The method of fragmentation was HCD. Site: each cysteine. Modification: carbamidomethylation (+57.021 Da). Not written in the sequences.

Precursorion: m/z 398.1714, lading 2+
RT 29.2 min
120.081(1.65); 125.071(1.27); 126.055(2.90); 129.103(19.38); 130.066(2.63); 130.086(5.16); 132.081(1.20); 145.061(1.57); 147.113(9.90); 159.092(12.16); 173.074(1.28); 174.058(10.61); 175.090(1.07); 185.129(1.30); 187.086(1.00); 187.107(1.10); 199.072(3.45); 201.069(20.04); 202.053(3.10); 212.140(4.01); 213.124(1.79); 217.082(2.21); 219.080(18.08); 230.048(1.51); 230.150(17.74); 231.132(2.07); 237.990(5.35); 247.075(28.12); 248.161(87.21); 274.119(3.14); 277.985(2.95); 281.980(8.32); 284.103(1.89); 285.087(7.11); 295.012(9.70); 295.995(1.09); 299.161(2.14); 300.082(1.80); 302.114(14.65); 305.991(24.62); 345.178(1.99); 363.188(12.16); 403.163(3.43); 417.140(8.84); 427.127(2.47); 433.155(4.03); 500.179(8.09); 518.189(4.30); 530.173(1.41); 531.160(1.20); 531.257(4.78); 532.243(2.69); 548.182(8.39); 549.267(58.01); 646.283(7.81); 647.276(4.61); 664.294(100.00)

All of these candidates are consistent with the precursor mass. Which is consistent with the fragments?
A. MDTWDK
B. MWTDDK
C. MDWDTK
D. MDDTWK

C, sequence MDWDTK.

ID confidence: 0.99
Ion assignments: y1 (147.113), y2 (248.161), y3 (363.188), y4 (549.267), y5 (664.294), b2 (247.075), b3 (433.155), b4 (548.182), y1-H2O (129.103), y1-NH3 (130.086), y2-H2O (230.150), y2-NH3 (231.132), y3-H2O (345.178), y4-H2O (531.257), y4-NH3 (532.243), y5-H2O (646.283), b4-H2O (530.173), a2 (219.080), int. DT-H2O (199.072), int. DT (217.082), int. DW-CO (274.119), int. DW (302.114), int. WDT (403.163), int. DWD (417.140), int. DWDT (518.189), imm(W) (159.092)